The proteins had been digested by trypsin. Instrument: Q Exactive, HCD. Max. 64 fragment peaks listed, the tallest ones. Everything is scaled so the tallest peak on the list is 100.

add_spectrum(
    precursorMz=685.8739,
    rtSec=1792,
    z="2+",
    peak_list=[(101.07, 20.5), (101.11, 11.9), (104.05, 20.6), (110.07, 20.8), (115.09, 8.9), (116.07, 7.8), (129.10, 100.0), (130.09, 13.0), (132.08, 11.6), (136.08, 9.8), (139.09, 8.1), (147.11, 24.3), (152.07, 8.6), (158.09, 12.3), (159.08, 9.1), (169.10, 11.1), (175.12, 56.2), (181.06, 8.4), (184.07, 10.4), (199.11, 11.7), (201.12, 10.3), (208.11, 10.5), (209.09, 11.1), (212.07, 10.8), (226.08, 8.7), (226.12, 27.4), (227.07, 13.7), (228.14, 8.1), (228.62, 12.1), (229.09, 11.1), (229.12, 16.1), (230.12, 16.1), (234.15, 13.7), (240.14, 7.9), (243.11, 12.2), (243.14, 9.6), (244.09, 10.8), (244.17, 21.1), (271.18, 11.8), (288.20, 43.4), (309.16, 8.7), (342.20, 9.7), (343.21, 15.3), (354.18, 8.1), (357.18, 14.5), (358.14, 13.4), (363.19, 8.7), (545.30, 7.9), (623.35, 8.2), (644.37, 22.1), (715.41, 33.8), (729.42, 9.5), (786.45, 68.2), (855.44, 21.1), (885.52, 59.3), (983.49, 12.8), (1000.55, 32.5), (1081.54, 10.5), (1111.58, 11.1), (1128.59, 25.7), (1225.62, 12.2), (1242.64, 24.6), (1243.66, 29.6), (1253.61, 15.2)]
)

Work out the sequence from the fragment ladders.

The precursor at m/z 685.8739 with charge 2+ has a neutral mass of 1369.733 Da.

In the y series, reading runs from the C-terminus and begins at water plus a proton (19.018):
y1 175.12: +156.10 = R
y2 288.20: +113.08 = L/I
y4 545.30: +257.10 = a gap consistent with A + W, or C(+57.02) + P, or E + Q
y5 644.37: +99.07 = V
y6 715.41: +71.04 = A
y7 786.45: +71.04 = A
y8 885.52: +99.07 = V
y9 1000.55: +115.03 = D
y10 1128.59: +128.04 = Q
y11 1242.64: +114.05 = N
Mass difference, last y ion to MH+: 128.10 = K

Combined: KNQDVAAV<257.10>LR. These steps give only the mass of each gap. Read L as L or I.

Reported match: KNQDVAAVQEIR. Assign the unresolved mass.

The gap of 257.10 is QE, calculated 257.101.
Calculated mass 1369.731 Da; observed 1369.733 Da.

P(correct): 0.99
Assigned peaks:
ion	m/z
immonium Q	101.07
a1	101.11
y1-NH3	158.09
y1	175.12
b2-NH3	226.12
int. NQ	243.11
b2	243.14
int. QD	244.09
y2-NH3	271.18
y2	288.20
a3	343.21
b3-NH3	354.18
int. VQE	357.18
int. NQD	358.14
y4	545.30
y5	644.37
y6	715.41
y7	786.45
y8	885.52
y9	1000.55
y10-NH3	1111.58
y10	1128.59
y11-NH3	1225.62
y11	1242.64